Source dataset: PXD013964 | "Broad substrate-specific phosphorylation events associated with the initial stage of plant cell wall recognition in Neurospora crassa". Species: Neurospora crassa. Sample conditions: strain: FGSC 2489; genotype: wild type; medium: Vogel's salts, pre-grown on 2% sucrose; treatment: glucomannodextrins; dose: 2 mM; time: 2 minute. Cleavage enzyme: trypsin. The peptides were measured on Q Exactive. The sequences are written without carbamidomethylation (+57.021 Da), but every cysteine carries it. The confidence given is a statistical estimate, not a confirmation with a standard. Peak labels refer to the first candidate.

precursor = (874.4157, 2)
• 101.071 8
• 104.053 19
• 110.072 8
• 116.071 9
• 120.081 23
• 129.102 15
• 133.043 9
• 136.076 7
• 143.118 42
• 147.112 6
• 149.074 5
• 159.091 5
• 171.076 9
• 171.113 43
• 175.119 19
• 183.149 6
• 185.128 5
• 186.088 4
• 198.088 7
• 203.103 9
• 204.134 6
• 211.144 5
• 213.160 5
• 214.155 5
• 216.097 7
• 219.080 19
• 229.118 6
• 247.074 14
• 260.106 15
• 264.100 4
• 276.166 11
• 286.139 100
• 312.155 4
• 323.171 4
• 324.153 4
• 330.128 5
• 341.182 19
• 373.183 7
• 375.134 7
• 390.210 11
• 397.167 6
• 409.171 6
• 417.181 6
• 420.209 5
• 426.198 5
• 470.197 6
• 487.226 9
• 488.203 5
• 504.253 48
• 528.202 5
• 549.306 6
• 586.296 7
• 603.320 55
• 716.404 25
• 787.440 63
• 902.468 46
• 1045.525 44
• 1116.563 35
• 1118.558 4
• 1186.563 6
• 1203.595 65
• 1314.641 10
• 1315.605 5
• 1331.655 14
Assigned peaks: {"y1": 175.12, "y2": 276.17, "y3": 390.21, "y4": 504.25, "y5": 603.32, "y6": 716.40, "y7": 787.44, "y8": 902.47, "y9": 1045.53, "y10": 1116.56, "y11": 1203.60, "y12": 1331.66, "b2": 171.11, "b3": 286.14, "b4": 417.18, "y3-NH3": 373.18, "y4-NH3": 487.23, "y5-NH3": 586.30, "y11-NH3": 1186.56, "a2": 143.12, "int AI": 185.13, "int QS-H2O": 198.09, "int IV": 213.16, "int QS": 216.10, "int DM-CO": 219.08, "int LD": 229.12, "int DM": 247.07, "int MQ": 260.11, "int AE[Methyl]D": 330.13, "int DMQ": 375.13, "Imm-Q": 101.07, "Imm-M": 104.05}
Best candidate: GLDMQSAE[Methyl]DAIVNNTR (0.90)
Calculated mass: 1746.8207 Da
Error: -2.2 ppm
Intensity explained: 77%
Cleavages seen: 14 of 15
Source protein: Thiamine thiazole synthase (NCU06110, Q1K6I4)
Location: 275-290
Taxon: Neurospora crassa
Neutral mass: 1746.817 Da